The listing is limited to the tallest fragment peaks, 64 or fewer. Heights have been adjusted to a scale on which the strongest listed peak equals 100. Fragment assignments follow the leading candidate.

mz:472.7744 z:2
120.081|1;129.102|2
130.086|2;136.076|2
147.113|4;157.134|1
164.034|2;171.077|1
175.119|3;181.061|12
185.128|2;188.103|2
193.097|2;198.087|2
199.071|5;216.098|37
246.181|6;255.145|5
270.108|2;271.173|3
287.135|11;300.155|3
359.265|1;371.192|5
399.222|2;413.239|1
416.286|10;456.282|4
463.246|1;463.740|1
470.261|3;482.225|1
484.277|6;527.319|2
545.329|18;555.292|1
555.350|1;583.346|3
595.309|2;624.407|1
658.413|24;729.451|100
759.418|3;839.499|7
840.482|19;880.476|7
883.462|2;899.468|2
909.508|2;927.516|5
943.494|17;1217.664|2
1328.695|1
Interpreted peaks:
147.113 → y1
246.181 → y2
359.265 → y3
416.286 → y4
545.329 → y5
658.413 → y6
729.451 → y7
216.098 → b2
287.135 → b3
129.102 → y1-18
130.086 → y1-17
527.319 → y5-18
839.499 → y8-18
840.482 → y8-17
198.087 → b2-18
199.071 → b2-17
270.108 → b3-17
188.103 → a2
157.134 → internal AI-28
185.128 → internal AI
300.155 → internal IEG
371.192 → internal AIEG
399.222 → internal EGLV
413.239 → internal IEGL
Best hit: SQAIEGLVK
Reliability: very high
Next best: none
Modifications: none | Elemental formula: C41H73N11O14

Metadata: Digestion: trypsin. The spectra were recorded on Orbitrap Fusion Lumos. Fragment m/z values are singly charged equivalents where a charge could be assigned, and as recorded otherwise.